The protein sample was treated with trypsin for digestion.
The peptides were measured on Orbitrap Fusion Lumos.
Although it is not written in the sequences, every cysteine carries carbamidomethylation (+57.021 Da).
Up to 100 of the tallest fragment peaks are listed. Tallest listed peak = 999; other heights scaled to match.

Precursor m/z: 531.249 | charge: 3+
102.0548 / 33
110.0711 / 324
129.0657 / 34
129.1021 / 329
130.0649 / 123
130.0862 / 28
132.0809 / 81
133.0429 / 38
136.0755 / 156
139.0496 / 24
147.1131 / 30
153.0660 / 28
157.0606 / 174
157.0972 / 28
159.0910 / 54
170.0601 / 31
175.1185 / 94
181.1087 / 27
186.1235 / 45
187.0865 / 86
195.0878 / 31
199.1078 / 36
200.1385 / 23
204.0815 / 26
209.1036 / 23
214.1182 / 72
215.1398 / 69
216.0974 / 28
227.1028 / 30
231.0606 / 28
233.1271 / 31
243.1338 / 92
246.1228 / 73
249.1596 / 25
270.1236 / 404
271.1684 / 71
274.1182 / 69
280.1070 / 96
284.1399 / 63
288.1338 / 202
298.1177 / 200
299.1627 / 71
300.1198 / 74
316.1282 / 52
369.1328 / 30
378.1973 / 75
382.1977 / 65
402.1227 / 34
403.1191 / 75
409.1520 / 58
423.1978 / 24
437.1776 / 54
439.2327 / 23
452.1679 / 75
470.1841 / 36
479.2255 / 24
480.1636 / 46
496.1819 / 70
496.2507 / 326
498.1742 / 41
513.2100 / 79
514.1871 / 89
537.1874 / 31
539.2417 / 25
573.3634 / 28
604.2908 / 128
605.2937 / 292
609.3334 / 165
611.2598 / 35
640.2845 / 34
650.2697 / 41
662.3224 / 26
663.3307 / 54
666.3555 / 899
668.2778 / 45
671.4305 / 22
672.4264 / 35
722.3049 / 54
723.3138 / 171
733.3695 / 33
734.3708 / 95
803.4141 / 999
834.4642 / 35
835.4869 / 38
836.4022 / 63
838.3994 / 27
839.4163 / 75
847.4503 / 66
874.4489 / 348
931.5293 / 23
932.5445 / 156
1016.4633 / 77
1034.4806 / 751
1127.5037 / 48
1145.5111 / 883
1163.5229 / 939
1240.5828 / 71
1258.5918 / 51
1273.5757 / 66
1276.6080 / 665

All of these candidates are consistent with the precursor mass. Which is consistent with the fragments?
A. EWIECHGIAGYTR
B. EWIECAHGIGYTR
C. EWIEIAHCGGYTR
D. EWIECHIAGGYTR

Answer: B
b and y ions matched: 8 for A, 11 for B, 7 for C and 8 for D.

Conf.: 99%
Fragment ions: 175.1185: y1; 439.2327: y3; 496.2507: y4; 609.3334: y5; 666.3555: y6; 803.4141: y7; 874.4489: y8; 1034.4806: y9; 1163.5229: y10; 1276.6080: y11; 316.1282: b2; 479.2255: y4-NH3; 1016.4633: y9-H2O; 1145.5111: y10-H2O; 1258.5918: y11-H2O; 298.1177: b2-H2O; 102.0548: a1; 288.1338: a2; 181.1087: int(AH-CO); 195.0878: int(HG); 209.1036: int(AH); 215.1398: int(IE-CO); 243.1338: int(IE); 369.1328: int(CAH); 498.1742: int(ECAH); 110.0711: imm(H); 133.0429: imm(C(cam)); 136.0755: imm(Y); 159.0910: imm(W)